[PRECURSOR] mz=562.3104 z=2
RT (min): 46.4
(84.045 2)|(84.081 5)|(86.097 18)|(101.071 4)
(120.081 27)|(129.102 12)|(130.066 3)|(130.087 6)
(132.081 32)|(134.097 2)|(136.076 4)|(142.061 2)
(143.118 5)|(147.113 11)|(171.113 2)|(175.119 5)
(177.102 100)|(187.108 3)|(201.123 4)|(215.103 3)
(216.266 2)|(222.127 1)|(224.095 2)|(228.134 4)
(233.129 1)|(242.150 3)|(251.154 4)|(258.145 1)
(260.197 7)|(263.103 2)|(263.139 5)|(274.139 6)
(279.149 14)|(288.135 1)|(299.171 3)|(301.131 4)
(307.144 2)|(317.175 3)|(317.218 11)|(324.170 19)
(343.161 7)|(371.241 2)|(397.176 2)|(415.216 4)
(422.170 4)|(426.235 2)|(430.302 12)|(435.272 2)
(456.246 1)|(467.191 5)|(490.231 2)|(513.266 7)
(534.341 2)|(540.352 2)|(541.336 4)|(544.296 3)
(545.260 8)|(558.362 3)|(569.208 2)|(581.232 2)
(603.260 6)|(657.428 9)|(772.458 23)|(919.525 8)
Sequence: [Carbamidomethyl]-FFDVQLGIK [probable, 90%]
Molecular formula: C54H82N12O14
Theoretical neutral mass: 1122.6073 Da
Explained intensity: 69%
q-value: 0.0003
From protein: Mammalian ependymin-related protein 1 (Epdr1, Q99M71)
Location: 191-199
Protein's organism: Mus musculus
Fragment matches: 147.113 = y1 | 260.197 = y2 | 317.218 = y3 | 430.302 = y4 | 558.362 = y5 | 657.428 = y6 | 772.458 = y7 | 919.525 = y8 | 467.191 = b3 | 129.102 = y1-H2O | 130.087 = y1-NH3 | 541.336 = y5-NH3 | 177.102 = a1 | 324.170 = a2 | 143.118 = int LG-CO | 171.113 = int LG | 187.108 = int DV-CO | 215.103 = int DV | 228.134 = int VQ | 242.150 = int QL | 263.103 = int FD | 299.171 = int QLG | 343.161 = int DVQ | 456.246 = int DVQL | 490.231 = int FDVQ | 84.045 = immonium Q-NH3 | 84.081 = immonium K-NH3 | 86.097 = immonium L/I | 101.071 = immonium Q | 120.081 = immonium F

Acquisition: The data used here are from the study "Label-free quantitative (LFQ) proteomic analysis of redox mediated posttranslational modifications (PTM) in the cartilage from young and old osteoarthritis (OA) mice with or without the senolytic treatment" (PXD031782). Source species: Mus musculus. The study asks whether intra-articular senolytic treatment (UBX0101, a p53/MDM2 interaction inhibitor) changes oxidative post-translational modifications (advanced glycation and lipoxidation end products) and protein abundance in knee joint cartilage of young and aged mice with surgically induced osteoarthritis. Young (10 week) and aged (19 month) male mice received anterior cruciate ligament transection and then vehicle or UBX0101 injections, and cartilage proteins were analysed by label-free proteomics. Sample conditions: strain: C57BL/6; material: knee joint cartilage; health: osteoarthritis (anterior cruciate ligament transection). The peptides come from proteins digested with trypsin. Instrument for these spectra: Q Exactive HF.